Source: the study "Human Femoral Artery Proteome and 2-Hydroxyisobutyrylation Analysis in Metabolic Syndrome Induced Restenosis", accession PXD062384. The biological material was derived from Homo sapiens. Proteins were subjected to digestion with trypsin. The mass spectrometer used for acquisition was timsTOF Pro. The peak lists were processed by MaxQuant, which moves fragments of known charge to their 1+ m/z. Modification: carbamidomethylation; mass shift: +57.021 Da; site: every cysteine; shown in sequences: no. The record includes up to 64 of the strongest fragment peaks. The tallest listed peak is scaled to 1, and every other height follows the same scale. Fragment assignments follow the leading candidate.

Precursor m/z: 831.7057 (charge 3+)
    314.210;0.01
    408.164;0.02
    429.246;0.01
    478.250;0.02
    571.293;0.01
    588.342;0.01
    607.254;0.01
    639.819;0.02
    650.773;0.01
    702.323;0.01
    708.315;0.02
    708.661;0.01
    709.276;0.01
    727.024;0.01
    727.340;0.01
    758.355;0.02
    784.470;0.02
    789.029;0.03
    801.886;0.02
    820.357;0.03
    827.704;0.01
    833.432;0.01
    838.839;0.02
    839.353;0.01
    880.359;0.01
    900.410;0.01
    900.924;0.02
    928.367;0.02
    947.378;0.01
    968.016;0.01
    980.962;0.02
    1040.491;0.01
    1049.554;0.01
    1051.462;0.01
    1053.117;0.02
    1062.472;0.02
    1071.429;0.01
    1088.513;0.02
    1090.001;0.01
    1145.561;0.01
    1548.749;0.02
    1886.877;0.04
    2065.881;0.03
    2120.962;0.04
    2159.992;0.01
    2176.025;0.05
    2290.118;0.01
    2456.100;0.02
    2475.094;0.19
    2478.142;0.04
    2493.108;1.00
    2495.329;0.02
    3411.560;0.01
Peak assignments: 429.246 is y4, 478.250 is y8++, 571.293 is y9++ +W, 639.819 is y10++ +H, 900.410 is y15++, 1886.877 is y16 +S, 2120.962 is y18 +YA, 607.254 is b5, 2159.992 is y19-H2O, 928.367 is b8-H2O, 2493.108 is prec
Likeliest peptide: EWGYASHN[Deamidated]GPDHWHELFPNAK - 0.80; else anything else - 0.20